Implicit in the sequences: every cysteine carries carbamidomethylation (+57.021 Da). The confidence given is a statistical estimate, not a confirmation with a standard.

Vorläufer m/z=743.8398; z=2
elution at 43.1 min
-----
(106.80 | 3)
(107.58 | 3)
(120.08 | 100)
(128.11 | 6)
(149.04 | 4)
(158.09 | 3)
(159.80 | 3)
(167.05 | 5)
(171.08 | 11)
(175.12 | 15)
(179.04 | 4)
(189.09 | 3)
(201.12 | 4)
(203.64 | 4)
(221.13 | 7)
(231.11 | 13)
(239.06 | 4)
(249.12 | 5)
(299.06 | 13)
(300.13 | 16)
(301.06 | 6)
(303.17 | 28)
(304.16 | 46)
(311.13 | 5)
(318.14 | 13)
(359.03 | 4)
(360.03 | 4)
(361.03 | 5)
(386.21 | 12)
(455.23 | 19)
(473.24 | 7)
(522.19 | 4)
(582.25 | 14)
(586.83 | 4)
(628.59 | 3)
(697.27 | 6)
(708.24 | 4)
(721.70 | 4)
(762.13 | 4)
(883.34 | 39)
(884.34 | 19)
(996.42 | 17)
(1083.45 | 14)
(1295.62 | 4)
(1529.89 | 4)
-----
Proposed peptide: [Acetyl]-IFTSIGEDYDER, 0.99
Modified residues: acetylation on the N-terminus; Elemental formula: C65H95N15O25; Precursor error: +1.8 ppm; Protein: Prohibitin 1 (PHB1, P35232); Taxon: Homo sapiens; Neutral mass: 1485.665 Da; Residues the ladder does not order: I1-F2, G6-E7, Y9-D10
Assignments:
m/z 120.08: F immonium
m/z 128.11: a1
m/z 158.09: y1-NH3
m/z 171.08: internal TS-H2O
m/z 175.12: y1
m/z 189.09: internal TS
m/z 201.12: internal SI
m/z 221.13: internal FT-CO
m/z 231.11: internal FT-H2O
m/z 249.12: internal FT
m/z 303.17: b2
m/z 304.16: y2
m/z 386.21: b3-H2O
m/z 473.24: b4-H2O
m/z 582.25: y4
m/z 697.27: y5
m/z 883.34: y7
m/z 996.42: y8
m/z 1083.45: y9

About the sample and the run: Organism: Homo sapiens. Experimental condition: run type: fraction series; material: post-mortem brain tissue; clinical group: dementia; fraction: ERLIC fraction 19. The sample was digested using trypsin. The method of fragmentation was HCD.